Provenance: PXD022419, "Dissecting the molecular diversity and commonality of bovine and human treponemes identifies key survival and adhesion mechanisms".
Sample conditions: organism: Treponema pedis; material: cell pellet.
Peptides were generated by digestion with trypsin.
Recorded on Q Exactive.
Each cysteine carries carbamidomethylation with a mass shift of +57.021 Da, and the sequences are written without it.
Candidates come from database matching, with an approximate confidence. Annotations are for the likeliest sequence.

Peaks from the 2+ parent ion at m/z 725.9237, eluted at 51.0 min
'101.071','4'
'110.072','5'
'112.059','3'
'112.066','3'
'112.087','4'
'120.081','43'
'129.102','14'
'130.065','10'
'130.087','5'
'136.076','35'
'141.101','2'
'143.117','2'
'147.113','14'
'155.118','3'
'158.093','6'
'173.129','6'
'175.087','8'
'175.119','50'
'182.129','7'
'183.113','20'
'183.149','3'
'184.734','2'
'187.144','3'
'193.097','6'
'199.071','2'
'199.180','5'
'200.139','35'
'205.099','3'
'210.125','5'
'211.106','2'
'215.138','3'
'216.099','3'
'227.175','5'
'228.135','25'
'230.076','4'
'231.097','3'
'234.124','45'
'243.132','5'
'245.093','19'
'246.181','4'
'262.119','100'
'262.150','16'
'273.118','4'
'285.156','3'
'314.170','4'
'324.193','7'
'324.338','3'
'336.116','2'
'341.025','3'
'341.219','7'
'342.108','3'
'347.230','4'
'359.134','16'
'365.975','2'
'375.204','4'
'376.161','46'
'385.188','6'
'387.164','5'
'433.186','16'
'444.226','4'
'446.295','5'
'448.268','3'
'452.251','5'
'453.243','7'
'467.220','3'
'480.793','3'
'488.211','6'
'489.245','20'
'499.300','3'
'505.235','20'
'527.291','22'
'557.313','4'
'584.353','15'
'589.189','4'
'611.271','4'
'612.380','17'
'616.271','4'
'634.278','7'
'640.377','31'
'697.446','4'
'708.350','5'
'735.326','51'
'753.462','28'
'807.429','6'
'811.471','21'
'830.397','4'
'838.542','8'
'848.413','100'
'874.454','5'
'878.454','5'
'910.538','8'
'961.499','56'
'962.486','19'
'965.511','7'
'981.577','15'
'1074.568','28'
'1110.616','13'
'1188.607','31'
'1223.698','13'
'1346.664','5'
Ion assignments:
175.119: y1 +R
584.353: y5
697.446: y6 +L
811.471: y7 +N
910.538: y8 +V
981.577: y9 +A
1110.616: y10 +E
1223.698: y11 +L
228.135: b2 +QV
341.219: b3 +L
640.377: b6 +EAV
158.093: y1-NH3
210.125: b2-H2O
211.106: b2-NH3
324.193: b3-NH3
452.251: b4-H2O
453.243: b4-NH3
101.071: a1
200.139: a2
285.156: internal-AVN
314.170: internal-LEA
112.087: imm(R-NH3)
Proposed peptide: QVLEAVNLPLQAR
Probability correct: 0.99
Modified residues: none | Elemental formula: C64H111N19O19 | Calculated monoisotopic mass: 1449.8304 Da | Share of listed intensity explained: 22% | Bonds covered: 8 of 12 | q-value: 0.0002 | Source protein: Glutamate mutase epsilon subunit (glmE, S6A3L8) | Protein positions: 137-149 | Neutral mass: 1449.833 Da | Residues whose order the peaks leave open: Q1-V2, P9-A12
Probable co-eluting peptide: NFNLILTETNDR (2+, m/z 725.37): b2 262.119, b3 376.161, b4 489.245, y4 505.235, y5 634.278, y6 735.326, y7 848.413, y8 961.499